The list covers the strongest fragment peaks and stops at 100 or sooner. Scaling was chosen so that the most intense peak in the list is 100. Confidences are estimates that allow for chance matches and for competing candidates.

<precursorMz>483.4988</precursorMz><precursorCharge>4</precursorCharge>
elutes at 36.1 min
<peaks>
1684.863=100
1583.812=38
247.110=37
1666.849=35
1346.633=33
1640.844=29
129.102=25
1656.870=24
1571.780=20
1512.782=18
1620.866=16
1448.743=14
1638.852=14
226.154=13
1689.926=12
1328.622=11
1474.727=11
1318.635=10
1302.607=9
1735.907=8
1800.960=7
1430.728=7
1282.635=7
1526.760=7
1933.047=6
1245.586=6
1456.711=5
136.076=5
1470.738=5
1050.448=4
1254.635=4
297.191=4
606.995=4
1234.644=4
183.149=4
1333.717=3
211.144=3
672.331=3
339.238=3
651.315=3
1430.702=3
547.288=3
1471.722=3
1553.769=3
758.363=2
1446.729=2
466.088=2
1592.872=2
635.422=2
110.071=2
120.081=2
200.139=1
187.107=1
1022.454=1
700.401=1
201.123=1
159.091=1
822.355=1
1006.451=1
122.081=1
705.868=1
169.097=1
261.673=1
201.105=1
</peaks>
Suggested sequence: LPKPAKPMSQM(ox)RMATPM, 50% or LPKPAKPMSQMRM(ox)ATPM, 25% or LPKPAKPM(ox)SQMRMATPM, 15%
Annotation (top candidate): PA internal 169.097, a2 183.149, AK internal 200.139, b2 211.144, PK internal 226.154, y2 247.110, KPA internal 297.191, b3 339.238, b6 635.422, y9-H2O 1050.448, b13 1512.782, b14 1583.812, b15-CH4SO 1620.866, a15 1656.870, b15-H2O 1666.849, b15 1684.863

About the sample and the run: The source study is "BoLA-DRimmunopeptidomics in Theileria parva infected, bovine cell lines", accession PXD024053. The specimen is from Bos taurus. Digestion: none; peptides measured without protease treatment.